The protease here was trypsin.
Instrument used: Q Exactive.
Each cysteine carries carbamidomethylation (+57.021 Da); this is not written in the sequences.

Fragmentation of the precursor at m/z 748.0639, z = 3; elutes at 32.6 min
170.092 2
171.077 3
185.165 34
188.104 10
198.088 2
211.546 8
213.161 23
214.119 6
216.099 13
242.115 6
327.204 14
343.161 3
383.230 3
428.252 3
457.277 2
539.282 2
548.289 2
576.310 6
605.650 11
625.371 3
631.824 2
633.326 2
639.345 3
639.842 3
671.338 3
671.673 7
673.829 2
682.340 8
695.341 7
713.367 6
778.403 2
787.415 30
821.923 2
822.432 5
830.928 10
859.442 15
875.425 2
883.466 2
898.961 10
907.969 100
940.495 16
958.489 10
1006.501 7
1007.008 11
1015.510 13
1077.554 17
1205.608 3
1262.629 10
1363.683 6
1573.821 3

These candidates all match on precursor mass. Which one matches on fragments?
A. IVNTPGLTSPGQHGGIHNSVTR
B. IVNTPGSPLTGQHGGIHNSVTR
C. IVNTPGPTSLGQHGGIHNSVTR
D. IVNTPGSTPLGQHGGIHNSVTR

IVNTPGSPLTGQHGGIHNSVTR, labeled B. How many b and y ions match? 17 for A, 21 for B, 17 for C and 19 for D.

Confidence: very high
Fragment annotation: y18^2+ at 907.97; a2 at 185.17; y15^2+ at 787.42; b2 at 213.16; y10 at 1077.55; y9 at 940.50; y17^2+ at 859.44; b3 at 327.20; int(NT) at 216.10; y20^2+ at 1015.51; y20-17^2+ at 1007.01; y12 at 1262.63; y19^2+ at 958.49; y18-18^2+ at 898.96; y16^2+ at 830.93; int(NT-28) at 188.10; y13^2+ at 682.34; y20-18^2+ at 1006.50; int(PGS) at 242.12; y6 at 713.37; y5 at 576.31; y13 at 1363.68; int(VN) at 214.12; y15 at 1573.82; b4 at 428.25; y11 at 1205.61; int(TPGS) at 343.16; y16-18^2+ at 821.92; y10^2+ at 539.28; y8 at 883.47; int(NT-18) at 198.09; y15-18^2+ at 778.40; y13-17^2+ at 673.83; y12^2+ at 631.82